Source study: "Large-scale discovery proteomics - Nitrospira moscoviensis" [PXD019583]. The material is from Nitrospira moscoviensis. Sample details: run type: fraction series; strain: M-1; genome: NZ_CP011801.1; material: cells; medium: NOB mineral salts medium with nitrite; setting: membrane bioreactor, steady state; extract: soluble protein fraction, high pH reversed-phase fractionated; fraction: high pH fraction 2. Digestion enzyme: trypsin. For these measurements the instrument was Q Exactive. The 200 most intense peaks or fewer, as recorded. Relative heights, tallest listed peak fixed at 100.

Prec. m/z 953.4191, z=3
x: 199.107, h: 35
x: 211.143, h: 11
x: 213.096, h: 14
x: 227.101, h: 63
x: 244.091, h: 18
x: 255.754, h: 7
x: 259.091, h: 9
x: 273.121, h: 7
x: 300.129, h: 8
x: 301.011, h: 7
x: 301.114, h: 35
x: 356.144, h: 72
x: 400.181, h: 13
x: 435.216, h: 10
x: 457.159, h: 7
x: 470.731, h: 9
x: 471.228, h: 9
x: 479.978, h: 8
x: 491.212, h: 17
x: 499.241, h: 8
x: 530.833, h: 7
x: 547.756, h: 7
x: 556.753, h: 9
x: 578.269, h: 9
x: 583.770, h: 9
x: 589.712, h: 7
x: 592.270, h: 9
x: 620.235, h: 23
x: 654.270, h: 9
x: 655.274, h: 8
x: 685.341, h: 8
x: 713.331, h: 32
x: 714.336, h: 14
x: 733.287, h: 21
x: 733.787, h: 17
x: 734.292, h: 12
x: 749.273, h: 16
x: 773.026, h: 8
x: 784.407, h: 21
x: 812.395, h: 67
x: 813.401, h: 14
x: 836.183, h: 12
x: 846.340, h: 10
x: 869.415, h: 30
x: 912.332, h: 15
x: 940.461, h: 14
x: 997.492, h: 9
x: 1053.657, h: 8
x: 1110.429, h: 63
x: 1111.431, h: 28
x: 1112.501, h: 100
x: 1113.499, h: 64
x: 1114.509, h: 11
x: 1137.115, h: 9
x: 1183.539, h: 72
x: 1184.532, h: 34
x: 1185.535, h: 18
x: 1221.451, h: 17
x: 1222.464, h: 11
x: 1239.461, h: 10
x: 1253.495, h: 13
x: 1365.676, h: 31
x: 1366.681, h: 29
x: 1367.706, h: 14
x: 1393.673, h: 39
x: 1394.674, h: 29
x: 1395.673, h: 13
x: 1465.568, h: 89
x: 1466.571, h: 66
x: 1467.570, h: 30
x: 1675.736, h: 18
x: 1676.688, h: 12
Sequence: RQEGGGGAVGAGDAPIPEEPTYEYEDHG 99%
PTMs: none | Precursor mass error: -2.5 ppm | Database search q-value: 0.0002 | From protein: Single-stranded DNA-binding protein (ssb, A0A0K2G806) | Protein positions: 109-136 | Observed mass: 2857.235 Da | Residues whose order the peaks leave open: R1-A8, P15-I16, P17-E18, P20-T21, E25-D26, H27-G28
Ions assigned: 213.096 y2, 457.159 y4, 620.235 y5, 749.273 y6, 912.332 y7, 1110.429 y9, 1239.461 y10, 1465.568 y12, 733.287 y12^2+, 713.331 b8, 812.395 b9, 869.415 b10, 435.216 b10^2+, 940.461 b11, 470.731 b11^2+, 997.492 b12, 499.241 b12^2+, 1112.501 b13, 556.753 b13^2+, 1183.539 b14, 592.270 b14^2+, 1393.673 b16, 1221.451 y10-H2O, 547.756 b13-H2O^2+, 784.407 a9, 1365.676 a16, 199.107 internal PT, 211.143 internal PI, 227.101 internal PE, 244.091 internal EGG, 259.091 internal EE, 301.114 internal EGGG, 356.144 internal PEE, 491.212 internal EPTY, 654.270 internal PTYEY, 471.228 b11^2+ 13C, 714.336 b8 13C, 733.787 y12^2+ 13C, 734.292 y12^2+ 13C2, 813.401 b9 13C, 1111.431 y9 13C, 1113.499 b13 13C, 1114.509 b13 13C2, 1222.464 y10-H2O 13C, 1366.681 a16 13C, 1394.674 b16 13C, 1395.673 b16 13C2, 1466.571 y12 13C, 1467.570 y12 13C2